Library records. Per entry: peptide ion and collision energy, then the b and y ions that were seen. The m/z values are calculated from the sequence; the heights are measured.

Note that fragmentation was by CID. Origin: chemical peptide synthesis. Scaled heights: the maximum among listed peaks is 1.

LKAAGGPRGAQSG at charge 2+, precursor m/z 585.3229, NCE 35
```
242.186  0.150 b(2),
313.223  0.060 b(3),
384.261  0.070 b(4),
441.282  0.040 b(5),
498.303  0.040 b(6),
504.291  0.260 b(11)^2,
528.781  0.310 y(12)^2,
547.807  0.230 b(12)^2,
672.342  0.110 y(7),
729.364  0.160 y(8),
751.457  0.040 b(8),
786.385  0.400 y(9),
857.422  0.390 y(10),
879.516  0.070 b(10),
928.460  1.000 y(11),
1007.574  0.030 b(11)
```

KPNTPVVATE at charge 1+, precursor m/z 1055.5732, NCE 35
```
419.214  0.040 y(4),
441.246  0.120 b(4),
538.298  0.020 b(5),
615.335  0.480 y(6),
637.367  0.320 b(6),
716.383  0.400 y(7),
736.435  0.960 b(7),
807.472  1.000 b(8),
830.425  0.250 y(8),
908.520  0.740 b(9),
927.478  0.340 y(9)
```

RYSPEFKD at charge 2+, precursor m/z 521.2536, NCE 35
```
262.140  0.100 y(2),
320.172  0.020 b(2),
390.687  0.020 b(6)^2,
407.204  0.080 b(3),
409.208  0.430 y(3),
454.735  0.050 b(7)^2,
504.257  0.040 b(4),
633.299  1.000 b(5),
635.304  0.050 y(5),
780.367  0.950 b(6),
908.462  0.020 b(7)
```

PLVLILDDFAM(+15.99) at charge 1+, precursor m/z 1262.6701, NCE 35
```
423.297  0.140 b(4),
499.186  0.020 y(4),
536.381  0.320 b(5),
614.213  0.020 y(5),
649.465  0.240 b(6),
727.297  0.280 y(6),
764.492  0.430 b(7),
840.381  0.140 y(7),
879.519  0.630 b(8),
953.465  0.170 y(8),
1026.587  0.780 b(9),
1052.533  0.080 y(9),
1097.624  1.000 b(10),
1165.617  0.020 y(10)
```

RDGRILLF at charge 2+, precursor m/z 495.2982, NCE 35
```
166.086  0.260 y(1),
243.133  0.140 b(4)^2,
272.135  0.210 b(2),
279.170  0.130 y(2),
299.675  0.110 b(5)^2,
329.157  0.030 b(3),
356.217  0.440 b(6)^2,
392.254  0.020 y(3),
412.759  1.000 b(7)^2,
417.248  0.060 y(7)^2,
505.338  0.020 y(4),
598.342  0.020 b(5),
661.440  0.010 y(5),
711.426  0.050 b(6),
718.461  0.390 y(6),
824.510  0.140 b(7),
833.488  0.120 y(7)
```

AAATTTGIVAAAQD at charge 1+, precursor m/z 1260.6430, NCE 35
```
574.283  0.100 y(6),
687.367  0.100 y(7),
744.389  0.100 y(8),
786.436  0.340 b(9),
845.436  0.050 y(9),
857.473  0.490 b(10),
928.510  1.000 b(11),
946.484  0.040 y(10),
999.547  0.980 b(12),
1047.532  0.070 y(11),
1118.569  0.060 y(12),
1127.605  0.580 b(13),
1189.606  0.020 y(13)
```

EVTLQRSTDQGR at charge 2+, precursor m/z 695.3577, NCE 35
```
232.140  0.010 y(2),
360.199  0.670 y(3),
474.236  0.010 y(8)^2,
475.226  0.030 y(4),
530.778  0.020 y(9)^2,
576.274  0.020 y(5),
581.302  0.030 y(10)^2,
630.836  0.120 y(11)^2,
663.306  0.190 y(6),
727.410  0.030 b(6),
915.489  0.020 b(8),
1030.516  1.000 b(9),
1215.596  0.030 b(11)
```

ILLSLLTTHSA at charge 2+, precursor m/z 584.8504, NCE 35
```
177.087  0.080 y(2),
227.175  0.350 b(2),
314.146  0.140 y(3),
315.166  0.040 y(6)^2,
340.259  0.140 b(3),
371.708  0.030 y(7)^2,
415.194  0.230 y(4),
427.292  0.210 b(4),
471.766  0.170 y(9)^2,
496.811  0.270 b(9)^2,
516.241  0.970 y(5),
528.308  0.080 y(10)^2,
540.376  0.700 b(5),
629.325  0.780 y(6),
653.460  0.480 b(6),
742.409  0.280 y(7),
754.507  0.120 b(7),
829.441  0.620 y(8),
855.555  0.050 b(8),
942.525  1.000 y(9),
992.614  0.550 b(9),
1055.609  0.040 y(10)
```

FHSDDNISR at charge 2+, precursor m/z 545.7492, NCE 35
```
175.119  0.010 y(1),
262.151  0.010 y(2),
285.135  0.550 b(2),
372.167  0.050 b(3),
472.215  0.340 y(8)^2,
487.194  0.020 b(4),
489.278  0.090 y(4),
602.221  0.040 b(5),
604.305  0.070 y(5),
719.332  0.140 y(6),
806.364  1.000 y(7),
829.348  0.020 b(7),
916.380  0.020 b(8)
```

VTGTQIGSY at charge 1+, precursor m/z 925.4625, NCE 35
```
269.113  0.044 y(2),
326.135  0.033 y(3),
359.193  0.033 b(4),
439.219  0.111 y(4),
487.251  0.433 b(5),
567.277  0.178 y(5),
600.335  1.000 b(6),
657.357  0.278 b(7),
668.325  0.067 y(6),
725.346  0.178 y(7),
744.389  0.489 b(8),
826.394  0.100 y(8)
```

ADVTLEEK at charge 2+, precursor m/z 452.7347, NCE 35
```
147.113  0.010 y(1),
187.071  0.250 b(2),
276.155  0.070 y(2),
286.140  0.250 b(3),
359.703  0.200 y(6)^2,
387.187  0.190 b(4),
405.198  0.170 y(3),
417.216  0.020 y(7)^2,
500.271  0.090 b(5),
518.282  0.330 y(4),
619.330  1.000 y(5),
629.314  0.050 b(6),
718.398  0.910 y(6),
758.357  0.050 b(7),
833.425  0.060 y(7)
```

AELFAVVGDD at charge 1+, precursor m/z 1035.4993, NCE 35
```
405.162  0.010 y(4),
461.239  0.030 b(4),
504.230  0.100 y(5),
532.277  0.140 b(5),
575.267  0.060 y(6),
631.345  0.800 b(6),
722.336  0.070 y(7),
730.413  1.000 b(7),
787.435  0.280 b(8),
835.420  0.100 y(8),
902.462  0.400 b(9),
964.462  0.130 y(9)
```